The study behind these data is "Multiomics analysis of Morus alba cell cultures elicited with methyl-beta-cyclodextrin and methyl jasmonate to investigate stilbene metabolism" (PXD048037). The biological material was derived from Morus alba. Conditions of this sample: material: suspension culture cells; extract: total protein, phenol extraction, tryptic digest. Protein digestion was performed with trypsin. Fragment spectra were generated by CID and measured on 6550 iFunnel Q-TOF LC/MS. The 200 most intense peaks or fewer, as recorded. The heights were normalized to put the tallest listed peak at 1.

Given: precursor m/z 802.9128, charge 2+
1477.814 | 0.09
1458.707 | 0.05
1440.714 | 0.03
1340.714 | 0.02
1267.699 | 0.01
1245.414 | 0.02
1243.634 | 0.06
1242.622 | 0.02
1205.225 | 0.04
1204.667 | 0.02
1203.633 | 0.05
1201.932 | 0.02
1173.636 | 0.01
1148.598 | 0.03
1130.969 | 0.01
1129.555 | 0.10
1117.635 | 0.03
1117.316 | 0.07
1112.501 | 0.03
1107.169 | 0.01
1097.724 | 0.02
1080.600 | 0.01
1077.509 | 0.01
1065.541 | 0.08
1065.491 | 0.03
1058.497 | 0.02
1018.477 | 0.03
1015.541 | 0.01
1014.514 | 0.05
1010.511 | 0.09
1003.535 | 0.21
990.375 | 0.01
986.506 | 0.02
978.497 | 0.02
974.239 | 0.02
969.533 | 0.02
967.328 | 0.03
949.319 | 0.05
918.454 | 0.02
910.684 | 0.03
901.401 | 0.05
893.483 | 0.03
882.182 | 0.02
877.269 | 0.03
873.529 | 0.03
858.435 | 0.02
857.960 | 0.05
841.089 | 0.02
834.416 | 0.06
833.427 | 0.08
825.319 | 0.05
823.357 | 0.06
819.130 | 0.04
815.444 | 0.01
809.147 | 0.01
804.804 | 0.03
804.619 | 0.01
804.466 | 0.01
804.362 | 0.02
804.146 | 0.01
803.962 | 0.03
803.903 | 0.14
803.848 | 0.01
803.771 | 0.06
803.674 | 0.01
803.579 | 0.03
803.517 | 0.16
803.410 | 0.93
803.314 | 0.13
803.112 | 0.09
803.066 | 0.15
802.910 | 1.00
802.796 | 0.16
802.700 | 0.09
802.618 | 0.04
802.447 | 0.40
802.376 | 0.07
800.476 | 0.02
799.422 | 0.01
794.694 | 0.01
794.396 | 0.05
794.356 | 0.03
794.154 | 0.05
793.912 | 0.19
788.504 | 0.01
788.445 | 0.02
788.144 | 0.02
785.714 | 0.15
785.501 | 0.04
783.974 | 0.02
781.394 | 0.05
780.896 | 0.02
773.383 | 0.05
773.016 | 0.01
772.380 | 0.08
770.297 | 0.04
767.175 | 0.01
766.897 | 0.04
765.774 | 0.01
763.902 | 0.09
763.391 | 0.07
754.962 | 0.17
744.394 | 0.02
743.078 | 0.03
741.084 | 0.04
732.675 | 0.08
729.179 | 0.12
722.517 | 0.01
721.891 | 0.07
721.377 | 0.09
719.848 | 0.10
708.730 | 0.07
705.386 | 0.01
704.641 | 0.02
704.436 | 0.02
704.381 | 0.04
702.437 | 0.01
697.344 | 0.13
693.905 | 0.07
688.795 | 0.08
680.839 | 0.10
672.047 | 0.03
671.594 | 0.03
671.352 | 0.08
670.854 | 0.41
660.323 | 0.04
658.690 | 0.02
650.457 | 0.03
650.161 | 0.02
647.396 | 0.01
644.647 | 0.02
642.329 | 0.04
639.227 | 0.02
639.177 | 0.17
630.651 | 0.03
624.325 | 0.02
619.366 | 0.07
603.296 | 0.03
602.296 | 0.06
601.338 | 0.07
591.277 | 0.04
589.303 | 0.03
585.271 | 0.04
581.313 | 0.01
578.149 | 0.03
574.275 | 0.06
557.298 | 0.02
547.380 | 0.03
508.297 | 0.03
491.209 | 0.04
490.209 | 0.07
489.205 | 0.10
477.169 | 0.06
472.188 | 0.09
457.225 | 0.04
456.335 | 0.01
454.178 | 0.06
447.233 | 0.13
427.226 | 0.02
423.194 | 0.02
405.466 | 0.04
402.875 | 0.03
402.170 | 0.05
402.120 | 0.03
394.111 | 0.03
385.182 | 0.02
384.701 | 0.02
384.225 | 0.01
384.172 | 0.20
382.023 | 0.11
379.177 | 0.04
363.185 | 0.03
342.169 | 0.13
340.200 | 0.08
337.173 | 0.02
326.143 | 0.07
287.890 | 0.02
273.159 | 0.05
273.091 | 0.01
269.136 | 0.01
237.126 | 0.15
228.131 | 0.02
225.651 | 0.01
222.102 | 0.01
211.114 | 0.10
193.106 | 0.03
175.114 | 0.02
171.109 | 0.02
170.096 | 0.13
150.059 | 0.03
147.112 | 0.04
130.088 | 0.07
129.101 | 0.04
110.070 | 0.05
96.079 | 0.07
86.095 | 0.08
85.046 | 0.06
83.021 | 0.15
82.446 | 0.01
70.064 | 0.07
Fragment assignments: 147.112 y1; 363.185 y3; 704.381 y6; 833.427 y7; 1003.535 y9; 1203.633 y11; 1340.714 y12; 670.854 y12²⁺; 721.377 y13²⁺; 402.170 b3; 489.205 b4; 602.296 b5; 1014.514 b9; 1129.555 b10; 1242.622 b11; 1458.707 b13; 129.101 y1-H2O; 130.088 y1-NH3; 574.275 y5-NH3; 986.506 y9-NH3; 384.172 b3-H2O; 1440.714 b13-H2O; 237.126 a2; 793.912 parent-H2O²⁺; 794.396 parent-NH3²⁺; 802.910 parent²⁺; 326.143 int(THS); 86.095 imm L/I; 110.070 imm H; 603.296 b5 isotope; 671.352 y12²⁺ isotope; 705.386 y6 isotope
Top candidate: YTHSLGLELDLSEK (almost certain)
Modified residues: none
Molecular formula: C71H113N17O25
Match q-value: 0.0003
From protein: Glutaredoxin-dependent peroxiredoxin (L484_001936, W9SEV0)
Residues: 108-121
Measured neutral mass: 1603.811 Da
Residues the ladder does not order: G6-L7, S12-E13